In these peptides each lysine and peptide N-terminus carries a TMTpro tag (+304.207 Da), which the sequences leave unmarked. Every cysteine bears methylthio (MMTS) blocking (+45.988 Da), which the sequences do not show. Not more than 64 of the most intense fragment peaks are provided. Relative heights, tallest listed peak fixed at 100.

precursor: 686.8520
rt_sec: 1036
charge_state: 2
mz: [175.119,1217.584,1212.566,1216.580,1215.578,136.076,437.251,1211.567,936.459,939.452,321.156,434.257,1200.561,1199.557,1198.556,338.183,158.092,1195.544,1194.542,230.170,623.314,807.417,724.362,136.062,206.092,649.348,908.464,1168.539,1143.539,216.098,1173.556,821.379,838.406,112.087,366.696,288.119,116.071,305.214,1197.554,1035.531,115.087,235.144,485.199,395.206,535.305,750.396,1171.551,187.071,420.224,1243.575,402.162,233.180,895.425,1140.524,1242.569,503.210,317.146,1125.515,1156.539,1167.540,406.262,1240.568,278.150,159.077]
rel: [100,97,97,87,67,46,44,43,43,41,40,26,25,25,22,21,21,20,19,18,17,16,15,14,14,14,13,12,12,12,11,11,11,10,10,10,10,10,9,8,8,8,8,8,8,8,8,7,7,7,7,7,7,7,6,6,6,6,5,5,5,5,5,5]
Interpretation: ETNTGEVYR (secure)
Modified residues: only the fixed ones
Formula: C52[13C]7H94N14[15N]2O21
Monoisotopic mass: 1371.6955 Da
Bond coverage: 8 of 8
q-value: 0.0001
Protein match: Small nuclear ribonucleoprotein Sm D3 (SNRPD3, P62318)
Position in protein: 21-29
Protein's organism: Homo sapiens
Measured neutral mass: 1371.689 Da
Specificity: one end was not made by the enzyme
Annotated peaks:
- 112.087: imm R-NH3
- 136.076: imm Y
- 158.092: y1-NH3
- 175.119: y1
- 288.119: internal-TGE
- 305.214: intact tag
- 317.146: internal-TNT
- 321.156: y2-NH3
- 338.183: y2
- 402.162: internal-NTGE
- 406.262: a1
- 420.224: y3-NH3
- 434.257: b1
- 437.251: y3
- 535.305: b2
- 623.314: y5
- 649.348: b3
- 724.362: y6
- 750.396: b4
- 807.417: b5
- 821.379: y7-NH3
- 838.406: y7
- 908.464: a6
- 936.459: b6
- 939.452: y8
- 1035.531: b7

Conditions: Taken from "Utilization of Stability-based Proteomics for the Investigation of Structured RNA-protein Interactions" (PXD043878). Species sampled: Homo sapiens. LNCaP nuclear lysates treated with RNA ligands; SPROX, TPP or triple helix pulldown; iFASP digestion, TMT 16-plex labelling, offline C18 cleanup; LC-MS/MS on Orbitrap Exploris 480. Sample details: strain: LNCaP; material: nuclear lysate. The protease here was trypsin. Instrument and fragmentation method: Orbitrap Exploris 480, HCD.